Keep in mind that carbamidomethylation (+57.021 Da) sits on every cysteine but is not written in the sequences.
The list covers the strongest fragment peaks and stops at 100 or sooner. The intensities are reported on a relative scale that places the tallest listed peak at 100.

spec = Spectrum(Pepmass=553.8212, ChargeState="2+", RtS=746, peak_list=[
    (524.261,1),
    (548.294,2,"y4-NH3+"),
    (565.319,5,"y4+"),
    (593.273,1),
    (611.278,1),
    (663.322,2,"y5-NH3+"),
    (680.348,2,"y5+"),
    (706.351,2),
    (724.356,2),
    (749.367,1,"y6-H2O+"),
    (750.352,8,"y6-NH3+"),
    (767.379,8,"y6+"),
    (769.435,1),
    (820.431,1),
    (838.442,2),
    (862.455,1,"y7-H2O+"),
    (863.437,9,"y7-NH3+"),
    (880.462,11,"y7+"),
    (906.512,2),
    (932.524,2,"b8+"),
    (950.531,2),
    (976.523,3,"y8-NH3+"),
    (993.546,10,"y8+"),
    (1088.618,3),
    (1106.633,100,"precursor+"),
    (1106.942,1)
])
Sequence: ILISDAYRR
Assignment confidence: very high, 99%
Theoretical neutral mass: 1105.6244 Da
Matched intensity: 89%
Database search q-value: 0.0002
Protein: Mitochondrial inner membrane m-AAA protease component AFG3L2 (Afg3l2, Q8JZQ2)
Location: 702-710
Species: Mus musculus

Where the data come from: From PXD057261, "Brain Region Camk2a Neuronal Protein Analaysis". Organism: Mus musculus. Recorded for this sample: extract: BONCAT-labelled protein enrichment (DBCO beads). The protein sample was treated with trypsin for digestion. Analysis was carried out on timsTOF Pro.